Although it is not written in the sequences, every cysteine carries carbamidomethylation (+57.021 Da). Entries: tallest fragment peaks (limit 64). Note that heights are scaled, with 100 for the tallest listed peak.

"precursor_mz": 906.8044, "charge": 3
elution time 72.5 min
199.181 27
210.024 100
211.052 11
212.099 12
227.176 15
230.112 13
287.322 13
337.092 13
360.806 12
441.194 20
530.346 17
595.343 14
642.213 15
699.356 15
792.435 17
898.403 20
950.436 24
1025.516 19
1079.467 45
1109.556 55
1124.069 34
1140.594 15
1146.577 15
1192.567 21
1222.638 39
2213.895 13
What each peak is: 530.346 = y4+, 792.435 = y6+, 1109.556 = y9+, 1222.638 = y10+, 227.176 = b2+, 1140.594 = b10+, 699.356 = b12++, 199.181 = a2+
Candidate sequences:
#1 LIENAEKINDWAVISTEFDKLNR - fairly confident
Calculated mass: 2717.4024 Da
Precursor mass error: -4.1 ppm
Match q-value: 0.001
Species: Aspergillus brasiliensis
Residues the ladder does not order: E3-D10, W11-A12, S15-E17, F18-D19, K20-R23

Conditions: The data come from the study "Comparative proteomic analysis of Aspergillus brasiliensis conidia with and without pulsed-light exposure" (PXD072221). Source species: Aspergillus brasiliensis CBS 101740. Experimental condition: strain: CBS 101740; material: conidia; treatment: untreated control; dose: 0 J/cm2. The sample was digested using trypsin. Source instrument: Q Exactive HF.